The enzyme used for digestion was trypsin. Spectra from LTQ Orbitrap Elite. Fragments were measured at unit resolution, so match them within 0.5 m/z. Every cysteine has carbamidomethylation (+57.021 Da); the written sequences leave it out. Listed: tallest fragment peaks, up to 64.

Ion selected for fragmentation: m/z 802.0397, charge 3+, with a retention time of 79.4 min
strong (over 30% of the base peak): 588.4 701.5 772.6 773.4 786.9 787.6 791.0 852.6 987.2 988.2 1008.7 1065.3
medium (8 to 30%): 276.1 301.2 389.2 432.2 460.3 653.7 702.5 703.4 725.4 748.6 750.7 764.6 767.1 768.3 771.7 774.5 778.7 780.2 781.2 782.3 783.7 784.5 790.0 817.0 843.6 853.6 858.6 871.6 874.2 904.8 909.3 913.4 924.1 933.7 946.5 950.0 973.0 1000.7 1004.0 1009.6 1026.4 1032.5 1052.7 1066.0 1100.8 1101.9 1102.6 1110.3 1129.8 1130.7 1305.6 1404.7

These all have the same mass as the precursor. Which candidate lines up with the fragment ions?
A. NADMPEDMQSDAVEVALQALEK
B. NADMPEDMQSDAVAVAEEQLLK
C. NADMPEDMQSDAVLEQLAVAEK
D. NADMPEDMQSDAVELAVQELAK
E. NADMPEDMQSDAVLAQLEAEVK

A fits best.

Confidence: firm
Fragment assignments: y18^2+ 987.2; b19^2+ 1008.7; y6 701.5; y7 772.6; b16^2+ 852.6; b20^2+ 1065.3; y5 588.4; y9 1000.7; b4 432.2; y4 460.3; b12 1305.6; b17^2+ 909.3; y6 iso1 702.5; y16^2+ 874.2; y8 871.6; y19^2+ 1052.7; y2 276.1; b9 1032.5; b21^2+ 1129.8; y3 389.2; b16-H2O^2+ 843.6; b13 1404.7; b3 301.2; y20^2+ 1110.3; b18^2+ 973.0